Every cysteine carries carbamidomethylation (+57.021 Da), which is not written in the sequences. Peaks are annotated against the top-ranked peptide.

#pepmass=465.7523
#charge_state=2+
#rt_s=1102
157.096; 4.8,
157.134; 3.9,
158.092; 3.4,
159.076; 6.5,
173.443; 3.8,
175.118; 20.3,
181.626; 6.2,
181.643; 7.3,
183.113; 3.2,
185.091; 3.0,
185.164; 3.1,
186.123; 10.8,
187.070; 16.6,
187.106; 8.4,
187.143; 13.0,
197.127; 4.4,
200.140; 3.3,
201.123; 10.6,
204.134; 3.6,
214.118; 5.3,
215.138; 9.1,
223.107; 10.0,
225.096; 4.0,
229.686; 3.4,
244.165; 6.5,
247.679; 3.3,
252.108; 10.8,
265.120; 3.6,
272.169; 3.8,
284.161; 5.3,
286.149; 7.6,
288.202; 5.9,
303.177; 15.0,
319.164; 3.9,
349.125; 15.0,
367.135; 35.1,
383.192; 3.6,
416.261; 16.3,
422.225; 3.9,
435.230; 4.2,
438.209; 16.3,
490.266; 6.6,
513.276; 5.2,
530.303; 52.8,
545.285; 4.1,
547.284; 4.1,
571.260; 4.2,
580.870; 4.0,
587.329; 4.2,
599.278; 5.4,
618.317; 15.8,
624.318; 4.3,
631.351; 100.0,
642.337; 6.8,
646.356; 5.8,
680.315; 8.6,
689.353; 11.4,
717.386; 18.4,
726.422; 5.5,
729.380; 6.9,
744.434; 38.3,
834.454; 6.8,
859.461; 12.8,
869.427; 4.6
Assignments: y1 +R at 175.118, y2 +Q at 303.177, y3 +L at 416.261, y4 +N at 530.303, y5 +T at 631.351, y6 +L at 744.434, y7 +D at 859.461, b2 +AD at 187.070, y1-NH3 at 158.092, y2-NH3 at 286.149, y4-NH3 at 513.276, y6-H2O at 726.422, b4-H2O at 383.192, a2 at 159.076, LT-CO internal at 187.143, LT-H2O internal at 197.127, LT internal at 215.138
Sequence: ADLTNLQR (confidence 99%)
PTMs: none | Molecular formula: C38H67N13O14 | Theoretical neutral mass: 929.4930 Da | Precursor error: -3.2 ppm | Intensity explained: 50% | Protein match: Protein CASP (COY1, P34237) | Protein positions: 16-23 | Taxon: Saccharomyces cerevisiae | Residues whose order the peaks leave open: none

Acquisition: Sample species: Saccharomyces cerevisiae. Experimental condition: strain: BY4741; material: isolated vacuoles; genotype: vps35 deletion; time: stationary phase. Enzyme used for proteolysis: trypsin. Spectra were acquired by HCD fragmentation; the instrument was Orbitrap Eclipse.